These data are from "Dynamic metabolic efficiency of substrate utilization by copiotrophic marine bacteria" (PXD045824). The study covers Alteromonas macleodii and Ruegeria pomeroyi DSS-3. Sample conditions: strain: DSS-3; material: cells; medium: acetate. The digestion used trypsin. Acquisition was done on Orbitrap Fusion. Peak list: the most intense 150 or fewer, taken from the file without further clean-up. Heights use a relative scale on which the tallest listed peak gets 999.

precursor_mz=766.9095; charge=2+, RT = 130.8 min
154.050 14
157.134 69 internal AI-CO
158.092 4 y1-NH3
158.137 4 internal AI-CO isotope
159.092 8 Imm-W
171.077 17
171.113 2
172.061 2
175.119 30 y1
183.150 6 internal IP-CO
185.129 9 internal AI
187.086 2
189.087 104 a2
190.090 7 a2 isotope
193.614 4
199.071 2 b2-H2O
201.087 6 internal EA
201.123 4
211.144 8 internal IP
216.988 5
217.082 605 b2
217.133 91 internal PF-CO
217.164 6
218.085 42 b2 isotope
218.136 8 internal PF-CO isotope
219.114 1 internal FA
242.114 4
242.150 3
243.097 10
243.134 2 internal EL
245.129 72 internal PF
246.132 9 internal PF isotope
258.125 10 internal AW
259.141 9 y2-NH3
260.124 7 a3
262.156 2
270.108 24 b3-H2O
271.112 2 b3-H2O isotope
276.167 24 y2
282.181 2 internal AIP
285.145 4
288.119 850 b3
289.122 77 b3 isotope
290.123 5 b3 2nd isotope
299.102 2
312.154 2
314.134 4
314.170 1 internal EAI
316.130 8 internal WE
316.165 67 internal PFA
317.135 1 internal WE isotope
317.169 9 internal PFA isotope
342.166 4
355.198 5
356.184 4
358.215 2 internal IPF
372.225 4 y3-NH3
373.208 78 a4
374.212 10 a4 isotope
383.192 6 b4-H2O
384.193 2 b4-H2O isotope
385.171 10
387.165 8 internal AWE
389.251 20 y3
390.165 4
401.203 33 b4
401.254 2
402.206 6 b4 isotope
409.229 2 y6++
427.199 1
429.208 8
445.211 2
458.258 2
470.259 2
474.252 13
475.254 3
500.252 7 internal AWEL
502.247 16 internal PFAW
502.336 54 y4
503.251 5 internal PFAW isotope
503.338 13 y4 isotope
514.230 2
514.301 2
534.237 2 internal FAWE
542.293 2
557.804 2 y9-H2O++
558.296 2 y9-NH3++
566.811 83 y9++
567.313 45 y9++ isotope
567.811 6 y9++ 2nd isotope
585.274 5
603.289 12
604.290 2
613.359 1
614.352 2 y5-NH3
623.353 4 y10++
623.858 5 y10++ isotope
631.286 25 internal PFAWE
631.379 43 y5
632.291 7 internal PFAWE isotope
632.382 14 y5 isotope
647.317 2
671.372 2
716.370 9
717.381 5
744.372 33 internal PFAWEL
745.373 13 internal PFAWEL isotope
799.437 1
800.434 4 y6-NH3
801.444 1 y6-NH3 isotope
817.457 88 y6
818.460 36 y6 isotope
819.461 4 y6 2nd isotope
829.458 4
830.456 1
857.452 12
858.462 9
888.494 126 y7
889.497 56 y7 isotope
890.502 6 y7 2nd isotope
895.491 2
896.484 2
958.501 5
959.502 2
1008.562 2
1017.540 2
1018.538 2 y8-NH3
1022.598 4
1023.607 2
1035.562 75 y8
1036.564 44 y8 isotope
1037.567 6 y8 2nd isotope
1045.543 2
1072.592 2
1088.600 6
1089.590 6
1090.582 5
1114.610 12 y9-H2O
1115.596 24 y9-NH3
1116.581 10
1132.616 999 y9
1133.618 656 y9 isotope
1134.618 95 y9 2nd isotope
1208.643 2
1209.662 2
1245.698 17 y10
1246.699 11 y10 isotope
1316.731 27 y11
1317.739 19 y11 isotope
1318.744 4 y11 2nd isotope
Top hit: SEAIPFAWELITR
How sure: 99%
Modified residues: none
Molecular formula: C72H109N17O20
Explained intensity: 95%
Bonds covered: 11 of 12
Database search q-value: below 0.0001
Protein: Alanine--tRNA ligase (alaS, Q5LRU1)
Residues: 104-116
Organism: Ruegeria pomeroyi
Precursor neutral mass: 1531.804 Da
Residues whose order the peaks leave open: S1-E2